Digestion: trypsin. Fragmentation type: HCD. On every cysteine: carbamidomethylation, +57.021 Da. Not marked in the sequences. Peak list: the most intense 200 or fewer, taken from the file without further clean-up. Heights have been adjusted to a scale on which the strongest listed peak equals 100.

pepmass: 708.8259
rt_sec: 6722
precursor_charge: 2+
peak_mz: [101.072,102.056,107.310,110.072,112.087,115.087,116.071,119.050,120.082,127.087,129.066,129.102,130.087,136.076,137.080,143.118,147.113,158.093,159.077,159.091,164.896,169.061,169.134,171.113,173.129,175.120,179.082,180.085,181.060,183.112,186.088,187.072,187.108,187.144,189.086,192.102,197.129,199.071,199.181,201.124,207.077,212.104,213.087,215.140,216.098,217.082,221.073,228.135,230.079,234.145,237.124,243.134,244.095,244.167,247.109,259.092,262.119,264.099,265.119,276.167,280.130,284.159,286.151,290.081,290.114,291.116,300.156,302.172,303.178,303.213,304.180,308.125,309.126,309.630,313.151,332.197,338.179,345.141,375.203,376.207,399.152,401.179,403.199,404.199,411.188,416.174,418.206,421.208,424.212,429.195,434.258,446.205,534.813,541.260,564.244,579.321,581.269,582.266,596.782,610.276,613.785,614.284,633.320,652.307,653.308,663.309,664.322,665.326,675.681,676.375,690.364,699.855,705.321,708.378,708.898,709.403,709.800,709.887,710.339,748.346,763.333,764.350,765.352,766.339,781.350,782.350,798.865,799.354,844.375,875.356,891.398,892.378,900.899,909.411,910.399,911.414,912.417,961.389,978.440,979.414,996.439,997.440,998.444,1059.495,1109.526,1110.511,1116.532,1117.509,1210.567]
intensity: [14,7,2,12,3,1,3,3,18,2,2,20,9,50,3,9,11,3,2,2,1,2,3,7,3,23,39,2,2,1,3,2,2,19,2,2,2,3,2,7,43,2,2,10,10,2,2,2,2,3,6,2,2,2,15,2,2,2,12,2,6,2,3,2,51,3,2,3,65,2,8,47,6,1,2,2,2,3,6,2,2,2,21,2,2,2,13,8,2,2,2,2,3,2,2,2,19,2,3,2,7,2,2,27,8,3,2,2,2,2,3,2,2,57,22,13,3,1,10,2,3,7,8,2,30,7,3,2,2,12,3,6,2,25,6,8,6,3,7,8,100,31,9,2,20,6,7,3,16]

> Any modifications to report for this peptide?
Yes, it bears carbamylation on the N-terminus.

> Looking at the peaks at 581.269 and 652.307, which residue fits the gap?
Here the gap is 71.038, a match for alanine (A) with its residue mass of 71.037.

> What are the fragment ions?
175.12 is y1 +R; 303.18 is y2 +Q; 418.21 is y3 +D; 581.27 is y4 +Y; 652.31 is y5 +A; 781.35 is y6 +E; 909.41 is y7 +Q; 996.44 is y8 +S; 1109.53 is y9 +I; 1210.57 is y10 +T; 207.08 is b1 +(carb)-Y; 308.13 is b2 +T; 421.21 is b3 +I; 158.09 is y1-NH3; 286.15 is y2-NH3; 401.18 is y3-NH3; 564.24 is y4-NH3; 763.33 is y6-H2O; 891.40 is y7-H2O; 892.38 is y7-NH3; 446.21 is y7-H2O 2+; 979.41 is y8-NH3; 596.78 is y10-H2O 2+; 290.11 is b2-H2O; 403.20 is b3-H2O; 179.08 is a1; 280.13 is a2; 173.13 is int(IS-CO); 183.11 is int(IS-H2O); 187.14 is int(TI-CO); 197.13 is int(TI-H2O); 201.12 is int(IS); 215.14 is int(TI); 216.10 is int(SQ); 244.10 is int(DQ); 284.16 is int(TIS-H2O); 302.17 is int(TIS); 345.14 is int(SQE); 101.07 is Imm-Q; 102.06 is Imm-E; 112.09 is Imm-R-NH3; 136.08 is Imm-Y; 137.08 is Imm-Y isotope; 180.09 is a1 isotope; 291.12 is b2-H2O isotope; 304.18 is y2 isotope; 309.13 is b2 isotope; 404.20 is b3-H2O isotope; 653.31 is y5 isotope; 782.35 is y6 isotope; 997.44 is y8 isotope; 998.44 is y8 2nd isotope

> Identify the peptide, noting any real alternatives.
(carb)-YTISQEAYDQR
Confidence in the match: 99%

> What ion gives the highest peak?
It is y8 at m/z 996.439: the last 8 residues (SQEAYDQR), charge 1+.

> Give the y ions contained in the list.
y1, y2, y3, y4, y5, y6, y7, y8, y9 and y10.

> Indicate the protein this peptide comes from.
Tubulin-folding cofactor B (TBCB, Q99426), residues 107 to 117.